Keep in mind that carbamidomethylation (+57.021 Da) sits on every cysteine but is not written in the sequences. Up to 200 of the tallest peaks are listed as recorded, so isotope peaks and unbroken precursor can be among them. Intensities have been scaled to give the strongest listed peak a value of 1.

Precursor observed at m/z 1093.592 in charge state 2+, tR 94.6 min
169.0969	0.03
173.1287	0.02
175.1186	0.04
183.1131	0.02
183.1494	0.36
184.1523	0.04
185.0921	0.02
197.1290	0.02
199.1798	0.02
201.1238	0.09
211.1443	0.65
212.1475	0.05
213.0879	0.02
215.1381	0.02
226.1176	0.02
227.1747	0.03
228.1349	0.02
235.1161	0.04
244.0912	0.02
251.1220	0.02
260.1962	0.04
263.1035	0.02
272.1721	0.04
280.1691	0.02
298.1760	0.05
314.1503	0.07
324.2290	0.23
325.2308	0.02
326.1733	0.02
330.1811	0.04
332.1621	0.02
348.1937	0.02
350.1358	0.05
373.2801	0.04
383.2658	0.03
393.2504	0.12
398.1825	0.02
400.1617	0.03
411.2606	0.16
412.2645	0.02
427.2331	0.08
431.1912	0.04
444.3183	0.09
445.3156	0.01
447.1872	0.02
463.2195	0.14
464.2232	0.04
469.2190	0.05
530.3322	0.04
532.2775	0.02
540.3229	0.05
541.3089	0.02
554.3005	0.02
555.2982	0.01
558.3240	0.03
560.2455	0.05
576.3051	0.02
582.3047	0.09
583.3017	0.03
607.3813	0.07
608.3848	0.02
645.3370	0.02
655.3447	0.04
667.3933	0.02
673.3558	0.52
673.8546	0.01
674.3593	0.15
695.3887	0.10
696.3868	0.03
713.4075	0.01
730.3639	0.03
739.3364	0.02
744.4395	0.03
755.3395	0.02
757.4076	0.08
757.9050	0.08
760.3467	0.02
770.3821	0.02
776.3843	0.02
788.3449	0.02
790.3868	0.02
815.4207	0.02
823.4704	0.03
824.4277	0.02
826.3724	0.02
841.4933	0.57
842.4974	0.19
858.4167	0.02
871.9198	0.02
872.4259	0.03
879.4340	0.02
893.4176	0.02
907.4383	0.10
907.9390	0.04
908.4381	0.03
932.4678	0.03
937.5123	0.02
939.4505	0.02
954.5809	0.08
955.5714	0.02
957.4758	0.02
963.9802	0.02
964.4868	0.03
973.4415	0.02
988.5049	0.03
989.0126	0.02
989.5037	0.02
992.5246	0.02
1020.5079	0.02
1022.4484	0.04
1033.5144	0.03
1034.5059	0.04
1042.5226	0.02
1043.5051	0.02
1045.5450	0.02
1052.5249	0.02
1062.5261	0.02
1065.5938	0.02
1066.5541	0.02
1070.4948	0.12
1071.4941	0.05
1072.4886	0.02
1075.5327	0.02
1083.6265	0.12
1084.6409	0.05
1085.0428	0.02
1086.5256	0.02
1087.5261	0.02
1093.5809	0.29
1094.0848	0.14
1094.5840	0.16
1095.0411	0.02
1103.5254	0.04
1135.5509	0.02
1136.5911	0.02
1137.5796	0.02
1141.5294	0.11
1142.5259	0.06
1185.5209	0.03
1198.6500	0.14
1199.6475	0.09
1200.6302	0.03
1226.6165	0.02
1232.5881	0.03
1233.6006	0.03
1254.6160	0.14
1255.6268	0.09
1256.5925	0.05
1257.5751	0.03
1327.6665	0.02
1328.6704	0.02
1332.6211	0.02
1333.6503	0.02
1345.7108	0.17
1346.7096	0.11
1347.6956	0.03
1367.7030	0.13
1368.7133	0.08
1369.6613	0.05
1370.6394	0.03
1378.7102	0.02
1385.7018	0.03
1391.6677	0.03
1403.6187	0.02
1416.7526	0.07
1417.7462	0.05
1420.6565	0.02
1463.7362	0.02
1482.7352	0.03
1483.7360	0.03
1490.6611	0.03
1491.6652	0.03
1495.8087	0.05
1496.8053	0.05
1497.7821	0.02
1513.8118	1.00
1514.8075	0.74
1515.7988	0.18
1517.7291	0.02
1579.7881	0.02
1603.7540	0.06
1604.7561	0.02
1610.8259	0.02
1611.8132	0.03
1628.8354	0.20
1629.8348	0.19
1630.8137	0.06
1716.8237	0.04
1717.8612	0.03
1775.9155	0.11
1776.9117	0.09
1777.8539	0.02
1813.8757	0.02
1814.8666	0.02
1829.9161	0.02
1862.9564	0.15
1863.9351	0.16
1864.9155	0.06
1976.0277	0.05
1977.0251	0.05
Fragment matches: {"1513.81": "y13", "1514.81": "y13 M+1", "211.14": "b2", "841.49": "y7", "673.36": "b6", "183.15": "a2", "1093.58": "prec²⁺", "324.23": "b3", "1628.84": "y14", "842.50": "y7 M+1", "1629.83": "y14 M+1", "1515.80": "y13 M+2", "1345.71": "y11", "1094.58": "prec²⁺ M+2", "411.26": "b4", "674.36": "b6 M+1", "1862.96": "y16", "1198.65": "y10", "1094.08": "prec²⁺ M+1", "463.22": "internal-LSFD", "393.25": "b4-H2O", "1083.63": "y9", "1775.92": "y15", "1346.71": "y11 M+1", "907.44": "b16²⁺", "695.39": "internal-PHYALL", "444.32": "y4", "1199.65": "y10 M+1", "582.30": "internal-PHYAL", "1776.91": "y15 M+1", "201.12": "internal-LS", "757.41": "y13²⁺", "954.58": "y8", "757.91": "y13²⁺ M+1", "607.38": "y5", "1416.75": "y12", "540.32": "b5-H2O", "350.14": "internal-SFD", "1495.81": "y13-H2O", "1417.75": "y12 M+1", "212.15": "b2 M+1", "1496.81": "y13-H2O M+1", "1976.03": "y17", "469.22": "internal-PHYA", "1977.03": "y17 M+1", "655.34": "b6-H2O", "530.33": "a5", "907.94": "b16²⁺ M+1", "431.19": "internal-FDPA", "260.20": "y2", "1103.53": "b10", "184.15": "a2 M+1", "464.22": "internal-LSFD M+1", "373.28": "y3", "330.18": "internal-LSF-H2O", "696.39": "internal-PHYALL M+1", "558.32": "b5", "908.44": "b16²⁺ M+2", "744.44": "y6", "964.49": "b17²⁺ M+1", "169.10": "internal-PA", "1233.60": "b11 M+1", "1611.81": "y14-NH3", "1232.59": "b11", "872.43": "b15²⁺ M+1", "988.50": "b9", "383.27": "a4", "227.17": "internal-LL", "1065.59": "y9-H2O", "325.23": "b3 M+1", "1610.83": "y14-H2O", "412.26": "b4 M+1", "1813.88": "b16", "199.18": "internal-LL-CO", "1579.79": "b14", "790.39": "b14²⁺", "183.11": "internal-LS-H2O", "1328.67": "y11-NH3", "213.09": "internal-DP", "1020.51": "b18²⁺", "398.18": "internal-PHY", "173.13": "internal-LS-CO", "608.38": "y5 M+1", "348.19": "internal-LSF", "879.43": "y15-H2O²⁺", "447.19": "internal-SFDP", "1814.87": "b16 M+1", "1327.67": "b12-H2O", "263.10": "internal-FD", "185.09": "internal-DP-CO", "963.98": "b17²⁺", "871.92": "b15²⁺", "989.50": "b9 M+1"}
First choice: PLLSFDPAFDELPHYALLK [0.90]
Explained intensity: 73%
Backbone bonds with an ion: 17 of 18
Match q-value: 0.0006
Order not shown by the fragments: P1-L2

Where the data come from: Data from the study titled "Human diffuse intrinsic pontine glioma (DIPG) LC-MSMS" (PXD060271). Species of origin: Homo sapiens. Protease: trypsin. Precursors were fragmented using HCD; instrument: Q Exactive HF.